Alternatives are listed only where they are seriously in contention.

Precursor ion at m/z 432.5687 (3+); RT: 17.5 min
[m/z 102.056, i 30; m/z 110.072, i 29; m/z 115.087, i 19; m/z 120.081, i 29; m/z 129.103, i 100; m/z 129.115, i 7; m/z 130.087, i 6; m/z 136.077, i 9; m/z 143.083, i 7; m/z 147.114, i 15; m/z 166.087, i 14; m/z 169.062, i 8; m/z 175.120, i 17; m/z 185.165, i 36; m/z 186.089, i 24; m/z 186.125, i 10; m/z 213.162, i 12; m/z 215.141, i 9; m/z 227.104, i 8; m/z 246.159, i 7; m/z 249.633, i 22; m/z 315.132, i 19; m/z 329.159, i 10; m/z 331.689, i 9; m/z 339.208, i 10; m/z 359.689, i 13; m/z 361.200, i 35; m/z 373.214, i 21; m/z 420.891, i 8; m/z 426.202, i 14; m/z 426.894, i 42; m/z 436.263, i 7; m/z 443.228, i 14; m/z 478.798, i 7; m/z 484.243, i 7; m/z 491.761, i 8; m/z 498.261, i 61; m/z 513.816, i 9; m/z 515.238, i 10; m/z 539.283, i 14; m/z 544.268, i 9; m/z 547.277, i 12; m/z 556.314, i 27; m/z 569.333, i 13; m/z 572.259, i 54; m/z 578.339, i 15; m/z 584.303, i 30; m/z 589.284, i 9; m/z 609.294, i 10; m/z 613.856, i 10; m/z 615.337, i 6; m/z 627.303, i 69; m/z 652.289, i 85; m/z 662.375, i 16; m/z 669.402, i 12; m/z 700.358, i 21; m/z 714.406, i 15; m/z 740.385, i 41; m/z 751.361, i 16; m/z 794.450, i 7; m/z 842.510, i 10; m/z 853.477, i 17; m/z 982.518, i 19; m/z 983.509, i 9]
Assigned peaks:
| m/z | ion |
|---|---|
| 175.120 | y_1 |
| 361.200 | y_2 |
| 498.261 | y_3 |
| 249.633 | y_3++ |
| 627.303 | y_4 |
| 740.385 | y_5 |
| 853.477 | y_6 |
| 982.518 | y_7 |
| 491.761 | y_7++ |
| 584.303 | y_9++ |
| 186.125 | b_2 |
| 443.228 | b_4 |
| 556.314 | b_5 |
| 669.402 | b_6 |
| 609.294 | y_4-H2O |
| 547.277 | y_8-NH3++ |
| 426.202 | b_4-NH3 |
| 539.283 | b_5-NH3 |
| 426.894 | parent-NH3+++ |
| 315.132 | GQE internal |
| 102.056 | imm. E |
| 110.072 | imm. H |
| 129.115 | imm. R |
Top candidate: KGQELLEHWR
Reliability: near certain
Next best: none
Chemical formula: C58H90N18O16
Calculated monoisotopic mass: 1294.6782 Da
Explained intensity: 44%
Bond coverage: 9 of 9
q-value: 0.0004
Protein: Type III pantothenate kinase (coaX, A0A1M6JX74)
Location: 18-27
Precursor neutral mass: 1294.684 Da
Specificity: one end was not made by the enzyme
Stretches of unproven order: none

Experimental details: Sample organism: Desulfofundulus sp. TPOSR. The sample: strain: TPOSR (DSM 110707); genome: GCF_011393055.1; material: cells; time: mid-exponential phase. Digestion protease: trypsin. Run on Orbitrap Exploris 480, fragmented with HCD.